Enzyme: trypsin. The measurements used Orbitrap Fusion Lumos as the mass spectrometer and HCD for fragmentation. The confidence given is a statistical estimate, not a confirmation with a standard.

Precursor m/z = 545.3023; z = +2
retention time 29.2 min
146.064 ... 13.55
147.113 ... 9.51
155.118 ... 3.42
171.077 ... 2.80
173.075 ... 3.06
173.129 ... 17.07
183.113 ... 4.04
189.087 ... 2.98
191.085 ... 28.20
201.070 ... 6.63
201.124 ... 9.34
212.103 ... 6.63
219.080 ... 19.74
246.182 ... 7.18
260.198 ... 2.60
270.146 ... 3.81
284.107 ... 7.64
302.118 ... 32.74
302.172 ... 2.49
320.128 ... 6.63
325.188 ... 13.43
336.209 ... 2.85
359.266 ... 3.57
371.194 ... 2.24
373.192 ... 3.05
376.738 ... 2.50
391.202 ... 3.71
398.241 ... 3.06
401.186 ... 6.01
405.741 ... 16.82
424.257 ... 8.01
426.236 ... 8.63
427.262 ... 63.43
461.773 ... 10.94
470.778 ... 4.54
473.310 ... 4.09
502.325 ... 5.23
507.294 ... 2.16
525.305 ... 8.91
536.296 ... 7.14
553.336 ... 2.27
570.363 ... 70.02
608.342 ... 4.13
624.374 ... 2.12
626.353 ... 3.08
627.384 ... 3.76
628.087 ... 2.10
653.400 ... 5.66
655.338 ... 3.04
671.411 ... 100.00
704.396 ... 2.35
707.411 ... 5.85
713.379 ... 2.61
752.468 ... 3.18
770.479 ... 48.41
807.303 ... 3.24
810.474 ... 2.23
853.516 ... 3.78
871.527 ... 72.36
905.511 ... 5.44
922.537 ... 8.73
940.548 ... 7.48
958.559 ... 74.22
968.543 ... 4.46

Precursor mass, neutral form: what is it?
Take the m/z, subtract 1.00728, multiply what remains by 2, and you get 1088.590 Da.

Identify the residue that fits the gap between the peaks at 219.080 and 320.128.
The gap comes to 101.048. The residue that fits is threonine (T), residue mass 101.048.

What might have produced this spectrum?
MSTVTPNIVK
How sure: confident, 99%

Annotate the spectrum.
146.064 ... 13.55 ?
147.113 ... 9.51 y1+
155.118 ... 3.42 ?
171.077 ... 2.80 ST-H2O internal
173.075 ... 3.06 ?
173.129 ... 17.07 TV-CO internal
183.113 ... 4.04 TV-H2O internal
189.087 ... 2.98 ST internal
191.085 ... 28.20 a2+
201.070 ... 6.63 b2-H2O+
201.124 ... 9.34 TV internal
212.103 ... 6.63 PN internal
219.080 ... 19.74 b2+
246.182 ... 7.18 y2+
260.198 ... 2.60 ?
270.146 ... 3.81 ?
284.107 ... 7.64 ?
302.118 ... 32.74 b3-H2O+
302.172 ... 2.49 TVT internal
320.128 ... 6.63 b3+
325.188 ... 13.43 PNI internal
336.209 ... 2.85 y6++
359.266 ... 3.57 y3+
371.194 ... 2.24 ?
373.192 ... 3.05 ?
376.738 ... 2.50 y7-H2O++
391.202 ... 3.71 ?
398.241 ... 3.06 ?
401.186 ... 6.01 b4-H2O+
405.741 ... 16.82 ?
424.257 ... 8.01 PNIV internal
426.236 ... 8.63 TPNI internal
427.262 ... 63.43 y8-H2O++
461.773 ... 10.94 ?
470.778 ... 4.54 y9-H2O++
473.310 ... 4.09 y4+
502.325 ... 5.23 ?
507.294 ... 2.16 ?
525.305 ... 8.91 ?
536.296 ... 7.14 parent-H2O++
553.336 ... 2.27 y5-NH3+
570.363 ... 70.02 y5+
608.342 ... 4.13 ?
624.374 ... 2.12 ?
626.353 ... 3.08 ?
627.384 ... 3.76 ?
628.087 ... 2.10 ?
653.400 ... 5.66 y6-H2O+
655.338 ... 3.04 ?
671.411 ... 100.00 y6+
704.396 ... 2.35 ?
707.411 ... 5.85 ?
713.379 ... 2.61 ?
752.468 ... 3.18 y7-H2O+
770.479 ... 48.41 y7+
807.303 ... 3.24 ?
810.474 ... 2.23 ?
853.516 ... 3.78 y8-H2O+
871.527 ... 72.36 y8+
905.511 ... 5.44 ?
922.537 ... 8.73 ?
940.548 ... 7.48 y9-H2O+
958.559 ... 74.22 y9+
968.543 ... 4.46 ?

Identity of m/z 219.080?
The peak at m/z 219.080 is the ion b2+, which here means the first 2 residues (MS), charge 1+.

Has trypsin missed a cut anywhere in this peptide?
None present.

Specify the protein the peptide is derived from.
Tubulin monoglutamylase TTLL4 (TTLL4, Q14679, Homo sapiens), residues 611 to 620 (shared; other genes: 1).

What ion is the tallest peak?
That peak, m/z 671.411, is y6+: the last 6 residues (TPNIVK), charge 1+.